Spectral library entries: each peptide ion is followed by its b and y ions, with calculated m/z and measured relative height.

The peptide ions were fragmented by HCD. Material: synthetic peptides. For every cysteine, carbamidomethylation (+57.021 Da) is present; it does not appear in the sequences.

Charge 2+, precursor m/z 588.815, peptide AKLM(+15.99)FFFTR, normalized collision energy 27
175.12 12 y(1)
200.14 64 b(2)
276.17 8 y(2)
313.22 21 b(3)
423.24 15 y(3)
432.71 3 y(6)++
460.26 8 b(4)
489.25 17 y(7)++
553.30 52 y(8)++
570.30 25 y(4)
607.33 4 b(5)
717.37 51 y(5)
754.40 3 b(6)
864.41 53 y(6)
901.46 4 b(7)
977.49 100 y(7)
1002.51 3 b(8)

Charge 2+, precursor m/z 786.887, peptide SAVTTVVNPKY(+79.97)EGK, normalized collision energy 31
147.11 5 y(1)
159.08 22 b(2)
204.13 19 y(2)
258.14 30 b(3)
333.18 5 y(3)
359.19 19 b(4)
458.20 2 y(7)++
460.24 11 b(5)
507.74 5 y(8)++
557.27 9 y(9)++
559.31 13 b(6)
576.21 17 y(4)
607.79 19 y(10)++
658.32 42 y(11)++
704.30 7 y(5)
707.85 28 y(12)++
743.37 2 y(13)++
801.35 99 y(6)
915.40 78 y(7)
1014.47 100 y(8)
1113.53 47 y(9)
1214.58 41 y(10)
1240.60 3 b(11)
1315.63 40 y(11)
1369.64 6 b(12)
1414.70 2 y(12)
1426.66 3 b(13)

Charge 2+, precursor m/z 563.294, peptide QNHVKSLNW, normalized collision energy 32
205.10 100 y(1)
243.11 19 b(2)
304.17 2 b(5)++
319.14 70 y(2)
347.69 3 b(6)++
380.17 51 b(3)
404.23 6 b(7)++
432.22 5 y(3)
442.24 39 y(7)++
479.24 37 b(4)
499.26 14 y(8)++
519.26 7 y(4)
607.33 9 b(5)
647.35 70 y(5)
694.36 9 b(6)
746.42 40 y(6)
807.45 18 b(7)
883.48 40 y(7)
921.49 19 b(8)
997.52 3 y(8)

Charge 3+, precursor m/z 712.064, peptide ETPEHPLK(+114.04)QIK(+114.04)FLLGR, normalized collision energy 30
175.12 12 y(1)
231.10 16 b(2)
232.14 25 y(2)
345.22 22 y(3)
424.26 7 y(6)++
458.31 23 y(4)
480.80 12 y(7)++
605.38 55 y(5)
665.90 12 y(9)++
770.97 63 y(11)++
839.50 25 y(12)++
847.51 58 y(6)
952.55 100 y(14)++
960.60 26 y(7)
1088.66 15 y(8)

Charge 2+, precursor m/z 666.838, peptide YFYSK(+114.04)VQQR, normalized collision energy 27
175.12 9 y(1)
303.18 12 y(2)
311.14 56 b(2)
386.72 3 y(5)++
430.24 9 y(6)++
431.24 27 y(3)
474.20 9 b(3)
511.77 61 y(7)++
530.30 31 y(4)
561.23 3 b(4)
585.31 19 y(8)++
772.44 24 y(5)
803.37 6 b(5)
859.47 75 y(6)
902.44 9 b(6)
1022.54 100 y(7)
1030.50 3 b(7)
1158.56 3 b(8)
1169.61 8 y(8)

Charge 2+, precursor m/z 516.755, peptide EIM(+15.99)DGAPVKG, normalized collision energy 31
204.13 71 y(2)
243.13 15 b(2)
303.20 6 y(3)
390.17 4 b(3)
395.69 35 y(8)++
400.26 100 y(4)
452.23 9 y(9)++
471.29 13 y(5)
528.31 41 y(6)
633.25 5 b(6)
643.34 76 y(7)
790.38 56 y(8)

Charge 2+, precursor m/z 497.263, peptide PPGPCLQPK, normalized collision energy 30
147.11 4 y(1)
195.11 3 b(2)
244.17 48 y(2)
252.13 2 b(3)
371.70 11 y(6)++
400.21 6 y(7)++
448.74 100 y(8)++
485.31 2 y(4)
509.22 6 b(5)
622.30 8 b(6)
645.34 3 y(5)
742.39 7 y(6)
750.36 34 b(7)
799.41 19 y(7)
896.47 28 y(8)